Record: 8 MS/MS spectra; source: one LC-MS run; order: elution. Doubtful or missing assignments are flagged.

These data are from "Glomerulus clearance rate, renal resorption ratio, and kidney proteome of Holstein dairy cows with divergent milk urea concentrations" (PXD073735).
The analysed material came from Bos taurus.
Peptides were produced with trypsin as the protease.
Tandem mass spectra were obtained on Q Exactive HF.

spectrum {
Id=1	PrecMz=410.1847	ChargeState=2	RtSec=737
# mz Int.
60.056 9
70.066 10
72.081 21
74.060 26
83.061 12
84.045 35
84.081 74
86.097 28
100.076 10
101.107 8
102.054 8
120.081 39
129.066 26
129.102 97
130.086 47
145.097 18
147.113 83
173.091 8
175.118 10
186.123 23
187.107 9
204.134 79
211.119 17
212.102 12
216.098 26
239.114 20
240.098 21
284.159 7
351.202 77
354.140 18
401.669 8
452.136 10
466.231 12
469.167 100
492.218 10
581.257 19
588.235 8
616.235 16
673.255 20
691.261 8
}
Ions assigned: 147.11 -> y1, 204.13 -> y2, 351.20 -> y3, 466.23 -> y4, 354.14 -> b3, 469.17 -> b4, 616.24 -> b5, 673.26 -> b6, 129.10 -> y1-H2O, 130.09 -> y1-NH3, 186.12 -> y2-H2O, 187.11 -> y2-NH3, 239.11 -> b2-H2O, 240.10 -> b2-NH3, 452.14 -> b4-NH3, 401.67 -> parent-NH3^2, 84.05 -> immonium Q-NH3, 84.08 -> immonium K-NH3, 101.11 -> immonium K, 120.08 -> immonium F
Top candidate: QQD[Dehydrated]DFGK
Est. probability: 0.70
Runners-up: QQDD[Dehydrated]FGK, 0.10
These differ only in where the modification sits.

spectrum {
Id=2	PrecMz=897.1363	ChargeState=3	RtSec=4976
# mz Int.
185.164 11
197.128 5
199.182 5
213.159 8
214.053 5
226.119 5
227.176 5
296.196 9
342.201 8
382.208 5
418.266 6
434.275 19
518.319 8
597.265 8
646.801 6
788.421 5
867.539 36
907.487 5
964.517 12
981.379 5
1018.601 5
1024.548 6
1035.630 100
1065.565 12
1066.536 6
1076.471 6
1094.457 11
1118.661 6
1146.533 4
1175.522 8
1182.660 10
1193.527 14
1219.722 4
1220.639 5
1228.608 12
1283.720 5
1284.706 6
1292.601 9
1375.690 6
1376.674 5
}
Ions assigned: 867.54 -> y7, 434.28 -> y7^2, 1035.63 -> y9, 518.32 -> y9^2, 1182.66 -> y10, 1283.72 -> y11, 981.38 -> b9, 1094.46 -> b10, 1193.53 -> b11, 1292.60 -> b12, 1018.60 -> y9-NH3, 1118.66 -> y10-CH4SO, 1219.72 -> y11-CH4SO, 1220.64 -> y22-H2O^2, 1175.52 -> b11-H2O, 185.16 -> int. IV-CO, 199.18 -> int. IL-CO, 213.16 -> int. IV, 226.12 -> int. PQ, 227.18 -> int. IL
Top candidate: ETGSSEQFDIVVLTM[Oxidation]PAPQILQLR at M+1
Est. probability: 0.90

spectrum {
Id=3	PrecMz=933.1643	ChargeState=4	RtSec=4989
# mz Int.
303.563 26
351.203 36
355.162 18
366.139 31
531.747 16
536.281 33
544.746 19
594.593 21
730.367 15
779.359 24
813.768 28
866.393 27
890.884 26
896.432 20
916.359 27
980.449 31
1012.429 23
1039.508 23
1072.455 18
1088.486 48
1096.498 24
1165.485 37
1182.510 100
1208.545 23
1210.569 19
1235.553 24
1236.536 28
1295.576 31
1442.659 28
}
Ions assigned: 351.20 -> y3, 536.28 -> y5, 779.36 -> y7, 866.39 -> y8, 980.45 -> y9, 1182.51 -> y11, 1295.58 -> y12, 1442.66 -> y13, 1088.49 -> b10, 544.75 -> b10^2, 1235.55 -> b11, 890.88 -> b16^2, 1165.49 -> y11-NH3
Top candidate: FC[Propionamide]GSHPSSTLFTSDNQMFVQFISDNSNEGQGFK at M+2
Est. probability: 0.70
Runners-up: FC[Propionamide]GSHPSSTLFTSDNQMFVQ[Deamidated]FISDNSNEGQGFK at M+1, 0.10; FC[Propionamide]GSHPSSTLFTSDN[Deamidated]QMFVQFISDNSNEGQGFK at M+1, 0.05
The 1 Da shift has two readings: isotope or deamidation.

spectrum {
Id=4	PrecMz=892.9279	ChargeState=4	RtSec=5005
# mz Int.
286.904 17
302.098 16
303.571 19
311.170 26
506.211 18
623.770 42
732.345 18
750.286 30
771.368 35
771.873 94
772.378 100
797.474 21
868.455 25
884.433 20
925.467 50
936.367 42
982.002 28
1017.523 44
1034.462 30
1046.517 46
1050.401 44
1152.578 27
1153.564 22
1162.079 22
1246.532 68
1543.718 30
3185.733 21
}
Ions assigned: 506.21 -> y4, 750.29 -> y6, 936.37 -> y7, 1050.40 -> y8, 1246.53 -> y10, 623.77 -> y10^2, 925.47 -> b16^2, 982.00 -> b17^2, 1046.52 -> b18^2, 1152.58 -> b20-H2O^2, 311.17 -> int. PVN
Top candidate: DKPQQVIVQGVHELYDLEETPVNWEDDSER at M+1
Est. probability: 0.60

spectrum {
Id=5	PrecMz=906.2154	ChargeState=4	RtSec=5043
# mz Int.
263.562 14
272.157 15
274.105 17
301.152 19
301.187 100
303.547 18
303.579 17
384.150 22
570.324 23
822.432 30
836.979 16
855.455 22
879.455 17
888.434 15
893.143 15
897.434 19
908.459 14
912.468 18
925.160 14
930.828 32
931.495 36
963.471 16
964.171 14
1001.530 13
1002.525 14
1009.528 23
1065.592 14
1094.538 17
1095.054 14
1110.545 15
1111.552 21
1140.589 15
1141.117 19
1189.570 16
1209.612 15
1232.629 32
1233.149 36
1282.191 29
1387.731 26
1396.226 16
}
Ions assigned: 301.19 -> y3, 570.32 -> y6, 908.46 -> y9, 1110.55 -> y11, 1209.61 -> y12, 1232.63 -> y24^2, 1282.19 -> y25^2, 930.83 -> y27^3, 274.11 -> b3, 1009.53 -> y20-NH3^2, 1065.59 -> y21-H2O^2, 384.15 -> b4-H2O, 301.15 -> int. SNV, 1111.55 -> y11 M+1
Top candidate: DASQQSNVNLVNAMLLVKEAGLDVTTSHNPATPGK at M+2
Est. probability: 0.60
Runners-up: DASQQSNVNLVN[Deamidated]AMLLVKEAGLDVTTSHNPATPGK at M+1, 0.10; DASQQSNVN[Deamidated]LVNAMLLVKEAGLDVTTSHNPATPGK at M+1, 0.10; DASQQSN[Deamidated]VNLVNAMLLVKEAGLDVTTSHNPATPGK at M+1, 0.05
The 1 Da shift has two readings: isotope or deamidation.

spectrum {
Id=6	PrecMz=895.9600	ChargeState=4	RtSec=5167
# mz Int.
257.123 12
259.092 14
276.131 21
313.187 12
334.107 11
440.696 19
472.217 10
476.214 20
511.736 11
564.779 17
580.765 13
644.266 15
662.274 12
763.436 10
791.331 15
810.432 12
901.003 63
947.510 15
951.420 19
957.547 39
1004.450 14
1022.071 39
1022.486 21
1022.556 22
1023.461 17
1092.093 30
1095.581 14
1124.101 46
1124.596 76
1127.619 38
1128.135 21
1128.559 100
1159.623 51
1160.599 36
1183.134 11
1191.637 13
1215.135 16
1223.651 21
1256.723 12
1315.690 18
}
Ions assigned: 947.51 -> y8, 1256.72 -> y11, 901.00 -> y15^2, 957.55 -> y16^2, 1022.07 -> y17^2, 1095.58 -> y18^2, 1124.10 -> y19^2, 1159.62 -> y20^2, 1223.65 -> y21^2, 1315.69 -> y23^2, 259.09 -> b2, 662.27 -> b5, 951.42 -> b8, 1092.09 -> y19-CH4SO^2, 1127.62 -> y20-CH4SO^2, 1191.64 -> y21-CH4SO^2, 1215.14 -> y21-NH3^2, 644.27 -> b5-H2O, 791.33 -> b6-H2O, 1004.45 -> b9-H2O, 257.12 -> int. QQ, 276.13 -> int. FQ, 313.19 -> int. ALQ, 334.11 -> int. GM[Oxidation]E, 1124.60 -> y19^2 M+1
Top candidate: EEFQQFAAALQAGM[Oxidation]EIGW[Dioxidation]LRPVIGPQYLLEK
Est. probability: 0.35

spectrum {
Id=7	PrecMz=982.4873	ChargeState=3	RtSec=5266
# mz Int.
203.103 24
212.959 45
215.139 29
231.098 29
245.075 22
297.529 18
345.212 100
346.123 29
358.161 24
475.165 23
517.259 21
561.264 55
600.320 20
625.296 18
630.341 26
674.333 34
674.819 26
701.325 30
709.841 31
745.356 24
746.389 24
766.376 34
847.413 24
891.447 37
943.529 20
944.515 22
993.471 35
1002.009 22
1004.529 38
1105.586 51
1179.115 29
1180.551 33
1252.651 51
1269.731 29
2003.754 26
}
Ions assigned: 345.21 -> y3, 517.26 -> y5, 630.34 -> y6, 891.45 -> y8, 1004.53 -> y9, 1105.59 -> y10, 1252.65 -> y11, 1002.01 -> y17^2, 231.10 -> b2, 346.12 -> b3, 475.17 -> b4, 701.33 -> b6, 847.41 -> b14^2, 993.47 -> y17-NH3^2, 203.10 -> a2, 215.14 -> int. IT, 245.08 -> int. ED, 358.16 -> int. DEL
Top candidate: TEDELLEITQKMN[Deamidated]FFTLNFLGDPTK
Est. probability: 0.55
Runners-up: TEDELLEITQ[Deamidated]KMNFFTLNFLGDPTK, 0.25; TEDELLEITQKMNFFTLNFLGDPTK at M+1, 0.10
The 1 Da shift has two readings: isotope or deamidation.

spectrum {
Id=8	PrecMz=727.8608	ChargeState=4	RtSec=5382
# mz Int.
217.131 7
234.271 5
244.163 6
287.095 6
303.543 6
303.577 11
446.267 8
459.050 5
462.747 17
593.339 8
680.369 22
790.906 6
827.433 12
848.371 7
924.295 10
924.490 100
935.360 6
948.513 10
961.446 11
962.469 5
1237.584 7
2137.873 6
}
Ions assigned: 446.27 -> y4, 593.34 -> y5, 680.37 -> y6, 827.43 -> y7, 924.49 -> y8, 462.75 -> y8^2, 848.37 -> b8, 961.45 -> b9, 287.10 -> int. N[Deamidated]GN
Top candidate: AVN[Deamidated]GNLDYILSFMESNTLPFSFASLR at M+1
Est. probability: 0.75
Runners-up: AVNGN[Deamidated]LDYILSFMESNTLPFSFASLR at M+1, 0.15